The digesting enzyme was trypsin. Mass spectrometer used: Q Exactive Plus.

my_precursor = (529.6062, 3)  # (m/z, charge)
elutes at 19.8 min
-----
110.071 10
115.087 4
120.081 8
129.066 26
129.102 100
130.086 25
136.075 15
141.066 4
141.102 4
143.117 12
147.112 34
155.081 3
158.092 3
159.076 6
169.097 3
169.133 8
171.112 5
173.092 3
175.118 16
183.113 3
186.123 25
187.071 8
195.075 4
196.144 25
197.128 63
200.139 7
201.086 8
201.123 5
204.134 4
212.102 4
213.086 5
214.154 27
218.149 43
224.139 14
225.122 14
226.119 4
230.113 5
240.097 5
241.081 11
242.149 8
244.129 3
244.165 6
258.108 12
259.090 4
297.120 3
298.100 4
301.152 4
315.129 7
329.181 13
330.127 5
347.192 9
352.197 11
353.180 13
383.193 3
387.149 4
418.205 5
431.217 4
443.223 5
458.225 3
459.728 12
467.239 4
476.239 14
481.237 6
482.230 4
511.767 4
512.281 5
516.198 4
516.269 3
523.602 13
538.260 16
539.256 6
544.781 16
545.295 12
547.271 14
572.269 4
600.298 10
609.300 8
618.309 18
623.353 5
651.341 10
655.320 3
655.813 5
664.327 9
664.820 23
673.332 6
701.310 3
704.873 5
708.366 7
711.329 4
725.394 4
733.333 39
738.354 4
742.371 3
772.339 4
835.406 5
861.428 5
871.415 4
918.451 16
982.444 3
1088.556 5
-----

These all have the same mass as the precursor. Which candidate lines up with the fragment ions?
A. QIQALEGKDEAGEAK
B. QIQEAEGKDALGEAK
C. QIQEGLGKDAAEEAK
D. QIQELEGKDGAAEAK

C.

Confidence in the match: very strong
Annotated peaks: 147.11 is y1 | 218.15 is y2 | 347.19 is y3 | 476.24 is y4 | 547.27 is y5 | 618.31 is y6 | 733.33 is y7 | 861.43 is y8 | 431.22 is y8^2+ | 918.45 is y9 | 459.73 is y9^2+ | 516.27 is y10^2+ | 1088.56 is y11 | 544.78 is y11^2+ | 609.30 is y12^2+ | 673.33 is y13^2+ | 242.15 is b2 | 129.10 is y1-H2O | 130.09 is y1-NH3 | 200.14 is y2-H2O | 201.12 is y2-NH3 | 329.18 is y3-H2O | 458.23 is y4-H2O | 600.30 is y6-H2O | 664.33 is y13-H2O^2+ | 664.82 is y13-NH3^2+ | 224.14 is b2-H2O | 225.12 is b2-NH3 | 352.20 is b3-H2O | 353.18 is b3-NH3 | 481.24 is b4-H2O | 538.26 is b5-H2O | 651.34 is b6-H2O | 708.37 is b7-H2O | 511.77 is b10-H2O^2+ | 214.15 is a2 | 523.60 is p-H2O^3+ | 143.12 is internal-GL-CO | 159.08 is internal-EG-CO | 171.11 is internal-GL | 173.09 is internal-AE-CO | 186.12 is internal-GK | 187.07 is internal-EG | 201.09 is internal-AE | 230.11 is internal-QE-CO | 240.10 is internal-QE-H2O | 241.08 is internal-EE-H2O | 244.13 is internal-KD | 258.11 is internal-QE | 259.09 is internal-EE | 297.12 is internal-QEG-H2O | 301.15 is internal-GKD | 315.13 is internal-QEG | 330.13 is internal-AEE | 387.15 is internal-DAAE